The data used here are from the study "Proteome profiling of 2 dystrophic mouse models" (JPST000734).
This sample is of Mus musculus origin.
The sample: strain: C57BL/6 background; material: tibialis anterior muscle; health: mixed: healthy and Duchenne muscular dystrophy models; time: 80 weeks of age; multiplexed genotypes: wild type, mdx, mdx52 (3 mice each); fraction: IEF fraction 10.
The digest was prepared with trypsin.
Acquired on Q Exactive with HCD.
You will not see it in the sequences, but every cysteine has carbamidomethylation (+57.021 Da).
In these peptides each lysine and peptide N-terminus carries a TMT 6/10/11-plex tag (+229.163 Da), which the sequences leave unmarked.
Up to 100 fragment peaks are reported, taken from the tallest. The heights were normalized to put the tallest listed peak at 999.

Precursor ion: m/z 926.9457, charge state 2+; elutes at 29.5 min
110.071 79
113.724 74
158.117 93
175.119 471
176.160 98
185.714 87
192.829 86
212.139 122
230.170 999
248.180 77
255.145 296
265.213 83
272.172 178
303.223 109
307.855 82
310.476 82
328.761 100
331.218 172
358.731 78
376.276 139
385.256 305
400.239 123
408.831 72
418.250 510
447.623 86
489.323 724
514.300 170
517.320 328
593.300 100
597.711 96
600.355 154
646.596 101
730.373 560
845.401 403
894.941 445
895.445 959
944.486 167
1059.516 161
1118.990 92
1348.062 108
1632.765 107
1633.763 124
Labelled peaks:
230.170	cleaved tag
489.323	a3
730.373	y6
418.250	b2
175.119	y1
894.941	parent-CH4SO++
845.401	y7
517.320	b3
385.256	y3
255.145	y2-NH3
272.172	y2
331.218	b1
514.300	y4
944.486	b7-CH4SO
1059.516	b8-CH4SO
600.355	b4-CH4SO
400.239	b2-H2O
303.223	a1
Ranked matches: {"TSVM[Oxidation]TQDDSEELPR": "99%"}
PTMs: oxidation on M4
Monoisotopic mass: 1851.8723 Da
Precursor error: +2.4 ppm
Intensity explained: 67%
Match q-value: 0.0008
Source protein: Nuclear pore complex protein Nup107 (Nup107, Q8BH74)
Protein positions: 468-481
Organism: Mus musculus
Neutral mass: 1851.877 Da
Order taken from the database: M4-D7, S9-E10